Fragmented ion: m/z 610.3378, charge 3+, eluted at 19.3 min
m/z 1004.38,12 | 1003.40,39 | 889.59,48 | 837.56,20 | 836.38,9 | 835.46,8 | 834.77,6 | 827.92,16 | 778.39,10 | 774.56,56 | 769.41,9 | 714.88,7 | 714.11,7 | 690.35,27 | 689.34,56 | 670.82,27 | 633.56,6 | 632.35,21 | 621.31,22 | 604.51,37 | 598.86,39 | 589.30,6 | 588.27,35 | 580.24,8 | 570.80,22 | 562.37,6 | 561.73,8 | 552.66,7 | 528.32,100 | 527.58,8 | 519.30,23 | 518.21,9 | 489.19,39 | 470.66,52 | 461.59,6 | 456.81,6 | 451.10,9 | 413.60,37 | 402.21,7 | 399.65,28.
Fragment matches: 528.32 b7(2+); 689.34 b4; 470.66 b6(2+); 1003.40 y8; 489.19 y4; 413.60 b5(2+); 588.27 y5; 690.35 b4 13C; 670.82 b9(2+); 519.30 b2; 570.80 y9(2+); 621.31 b8(2+); 632.35 b3; 827.92 b12(2+); 1004.38 y8 13C; 778.39 b11(2+); 769.41 b11-H2O(2+); 561.73 y9-H2O(2+); 402.21 y3; 589.30 y5 13C
Call: [iTRAQ8plex]-TLLGHNDWVSQVR, 99%
PTMs: an iTRAQ 8-plex tag on the N-terminus | Calculated mass: 1827.9898 Da | Bonds covered: 11 of 12 | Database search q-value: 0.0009 | Protein: Small ribosomal subunit protein RACK1 (ASC1, P38011) | Residues: 143-155 | Observed mass: 1827.992 Da | Cleavage: one end was not made by the enzyme | Residues whose order the peaks leave open: T1-L2

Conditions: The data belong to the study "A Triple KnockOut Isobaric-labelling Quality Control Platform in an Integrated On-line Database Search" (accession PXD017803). The sample was taken from Saccharomyces cerevisiae. Yeast digests labelled with TMTpro following the SL-TMT protocol; analysed on Orbitrap Fusion/Fusion Lumos by real-time search SPS-MS3 or high-resolution MS2. Peptides were produced with trypsin as the protease. The spectra were recorded with CID fragmentation. Fragments were measured at unit resolution, so match them within 0.5 m/z.